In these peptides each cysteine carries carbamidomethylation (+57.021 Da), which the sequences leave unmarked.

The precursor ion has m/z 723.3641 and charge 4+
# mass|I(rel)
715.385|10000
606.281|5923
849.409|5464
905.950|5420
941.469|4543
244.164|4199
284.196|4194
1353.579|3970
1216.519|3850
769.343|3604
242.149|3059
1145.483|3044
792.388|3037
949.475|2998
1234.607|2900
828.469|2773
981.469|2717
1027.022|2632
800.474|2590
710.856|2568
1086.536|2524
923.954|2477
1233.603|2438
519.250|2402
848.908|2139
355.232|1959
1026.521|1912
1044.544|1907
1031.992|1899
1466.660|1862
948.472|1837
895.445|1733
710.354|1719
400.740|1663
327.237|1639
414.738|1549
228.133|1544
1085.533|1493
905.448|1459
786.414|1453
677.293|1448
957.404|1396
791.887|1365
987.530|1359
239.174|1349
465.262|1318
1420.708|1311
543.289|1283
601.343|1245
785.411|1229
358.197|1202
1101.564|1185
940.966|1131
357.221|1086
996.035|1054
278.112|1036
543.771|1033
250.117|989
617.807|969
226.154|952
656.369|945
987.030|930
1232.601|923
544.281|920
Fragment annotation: int NI (228.133), b3+ (357.221), b6++ (358.197), b7++ (414.738), b8++ (465.262), y4+ (519.250), b5+ (601.343), y5+ (606.281), y12++ (677.293), b6+ (715.385), y6+ (769.343), a7+ (800.474), b7+ (828.469), y16++ (895.445), y17++ (923.954), y8+ (957.404), y18++ (981.469), b19-H2O++ (987.030), b19-NH3++ (987.530), b19++ (996.035), y19++ (1031.992), b9+ (1044.544), b10+ (1101.564), y10+ (1145.483), y11+ (1216.519), y12+ (1353.579), y13+ (1466.660)
Candidate: LSRPFNITDGPLLLHASTGMYSSQER
Assignment confidence: high, 90%
Mods: none
Molecular formula: C126H200N36O40S
Calculated mass: 2889.4443 Da
Explained intensity: 46%
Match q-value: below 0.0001
Protein match: Protein-glutamine gamma-glutamyltransferase 2 (A0A671URP0)
Protein positions: 47-72
Taxon: Sparus aurata
Neutral mass: 2889.427 Da
Order not fixed by the main ion series: L1-R3, P4-F5, P11-L13, S17-T18, S23-R26

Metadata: This one is from Sparus aurata. Digestion was done with trypsin. The data come from Q Exactive.